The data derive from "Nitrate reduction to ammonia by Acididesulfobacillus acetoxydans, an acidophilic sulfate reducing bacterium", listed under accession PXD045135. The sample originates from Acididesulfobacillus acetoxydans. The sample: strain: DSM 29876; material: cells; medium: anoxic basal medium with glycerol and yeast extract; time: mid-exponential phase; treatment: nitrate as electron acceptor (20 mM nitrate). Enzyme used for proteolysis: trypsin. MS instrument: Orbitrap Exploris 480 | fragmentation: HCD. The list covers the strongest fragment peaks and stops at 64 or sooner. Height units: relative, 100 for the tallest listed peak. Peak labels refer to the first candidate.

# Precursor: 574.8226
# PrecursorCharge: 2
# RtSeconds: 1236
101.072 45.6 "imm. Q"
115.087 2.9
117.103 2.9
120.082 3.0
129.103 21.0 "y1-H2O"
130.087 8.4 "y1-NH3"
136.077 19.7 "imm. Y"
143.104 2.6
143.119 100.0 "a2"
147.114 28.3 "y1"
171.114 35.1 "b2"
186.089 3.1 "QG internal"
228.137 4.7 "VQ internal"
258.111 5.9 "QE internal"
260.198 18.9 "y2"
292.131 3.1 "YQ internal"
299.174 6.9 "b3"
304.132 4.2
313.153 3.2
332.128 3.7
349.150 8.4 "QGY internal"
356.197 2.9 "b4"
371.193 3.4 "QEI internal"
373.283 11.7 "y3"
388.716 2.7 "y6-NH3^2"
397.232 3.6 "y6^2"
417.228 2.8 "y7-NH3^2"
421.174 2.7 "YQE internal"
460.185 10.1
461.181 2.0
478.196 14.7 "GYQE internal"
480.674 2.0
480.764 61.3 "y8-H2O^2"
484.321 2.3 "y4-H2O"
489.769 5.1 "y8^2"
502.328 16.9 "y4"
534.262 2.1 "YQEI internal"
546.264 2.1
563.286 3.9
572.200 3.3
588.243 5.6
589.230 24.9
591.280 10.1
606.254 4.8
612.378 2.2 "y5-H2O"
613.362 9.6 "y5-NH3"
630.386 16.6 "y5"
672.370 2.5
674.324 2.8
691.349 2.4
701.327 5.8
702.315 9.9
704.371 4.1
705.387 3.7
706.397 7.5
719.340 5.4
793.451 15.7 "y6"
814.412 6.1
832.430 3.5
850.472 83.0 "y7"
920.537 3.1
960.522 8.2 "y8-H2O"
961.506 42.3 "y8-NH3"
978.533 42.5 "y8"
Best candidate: AVQGYQEILK
How sure: 99%
Modifications: none; Elemental formula: C52H85N13O16; Bonds covered: 8 of 9; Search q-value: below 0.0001; Organism: Acididesulfobacillus acetoxydans; Precursor neutral mass: 1147.631 Da